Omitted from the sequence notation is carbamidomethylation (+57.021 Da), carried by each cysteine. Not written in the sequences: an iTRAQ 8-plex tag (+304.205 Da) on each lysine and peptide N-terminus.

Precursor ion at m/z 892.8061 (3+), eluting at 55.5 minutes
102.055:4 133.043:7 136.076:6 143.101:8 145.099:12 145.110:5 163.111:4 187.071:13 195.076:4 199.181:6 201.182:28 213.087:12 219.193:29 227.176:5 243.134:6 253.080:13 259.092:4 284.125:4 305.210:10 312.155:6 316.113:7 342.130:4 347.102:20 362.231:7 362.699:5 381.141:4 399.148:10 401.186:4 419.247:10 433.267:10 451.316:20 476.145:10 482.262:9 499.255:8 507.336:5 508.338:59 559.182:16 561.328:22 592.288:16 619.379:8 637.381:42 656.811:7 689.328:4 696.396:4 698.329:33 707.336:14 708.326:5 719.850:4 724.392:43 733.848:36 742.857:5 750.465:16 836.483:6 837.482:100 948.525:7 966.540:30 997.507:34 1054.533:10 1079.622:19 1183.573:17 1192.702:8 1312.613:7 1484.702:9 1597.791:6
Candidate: GAGAYICGEETALIESLEGK
Assignment confidence: 99%
Not ruled out: -
Elemental formula: C102[13C]14H190N28[15N]2O39S
Calculated mass: 2675.3938 Da
Precursor mass error: +1.0 ppm
Explained intensity: 65%
Protein: NADH dehydrogenase [ubiquinone] flavoprotein 1, mitochondrial (C7M84_016985, A0A3R7NRV9)
Precursor neutral mass: 2675.396 Da
Peak annotations: {"102.055": "immonium E", "133.043": "immonium C(cam)", "136.076": "immonium Y", "187.071": "GE internal", "199.181": "LI-CO internal", "227.176": "LI internal", "243.134": "IE internal", "259.092": "EE internal", "305.210": "whole tag", "316.113": "GEE internal", "347.102": "CGE internal", "362.231": "b1", "419.247": "y5^2", "433.267": "b2", "451.316": "y1", "476.145": "CGEE internal", "508.338": "y2", "561.328": "b4", "619.379": "y3-H2O", "637.381": "y3", "696.396": "a5", "724.392": "b5", "750.465": "y4", "837.482": "b6", "948.525": "y6-H2O", "966.540": "y6", "997.507": "b7", "1054.533": "b8", "1079.622": "y7", "1183.573": "b9", "1192.702": "y8", "1312.613": "b10", "1484.702": "b12", "1597.791": "b13"}

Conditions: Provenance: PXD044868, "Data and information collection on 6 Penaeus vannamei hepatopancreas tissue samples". Material from Penaeus vannamei was analysed. The sample: material: hepatopancreas; treatment: white spot syndrome virus infection; time: 12 h post infection. Digestion enzyme: trypsin. Instrument | Q Exactive HF.